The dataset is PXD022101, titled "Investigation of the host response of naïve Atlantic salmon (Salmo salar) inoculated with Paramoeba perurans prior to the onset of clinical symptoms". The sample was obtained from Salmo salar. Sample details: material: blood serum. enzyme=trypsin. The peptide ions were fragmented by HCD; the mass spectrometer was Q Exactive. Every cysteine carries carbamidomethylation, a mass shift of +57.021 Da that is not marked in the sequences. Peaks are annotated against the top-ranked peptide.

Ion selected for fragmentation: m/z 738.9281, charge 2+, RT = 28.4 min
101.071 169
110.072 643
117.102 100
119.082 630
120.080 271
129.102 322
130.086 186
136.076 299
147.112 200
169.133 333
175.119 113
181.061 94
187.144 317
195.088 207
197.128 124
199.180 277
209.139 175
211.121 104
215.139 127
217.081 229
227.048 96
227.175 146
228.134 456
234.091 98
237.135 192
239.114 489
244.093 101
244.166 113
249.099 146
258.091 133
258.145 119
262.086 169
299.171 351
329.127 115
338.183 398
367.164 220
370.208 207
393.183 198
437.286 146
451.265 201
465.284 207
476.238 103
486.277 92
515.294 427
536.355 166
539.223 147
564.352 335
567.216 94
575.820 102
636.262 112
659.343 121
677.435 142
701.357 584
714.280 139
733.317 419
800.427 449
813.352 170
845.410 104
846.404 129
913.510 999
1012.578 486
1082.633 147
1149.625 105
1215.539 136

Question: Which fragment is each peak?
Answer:
mz,ion
110.07,immonium H
175.12,y1
199.18,a2
227.18,b2
338.18,internal THV
437.29,a4
451.27,internal ITHV
465.28,b4
515.29,y5
536.36,a5
564.35,b5
677.44,b6
701.36,y7
800.43,y8
913.51,y9
1012.58,y10

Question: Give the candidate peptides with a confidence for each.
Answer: {"LITHVLVGEPVGSR": "99%"}

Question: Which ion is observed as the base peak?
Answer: Ion y9 is the peak at m/z 913.510: the last 9 residues (LVGEPVGSR), charge 1+.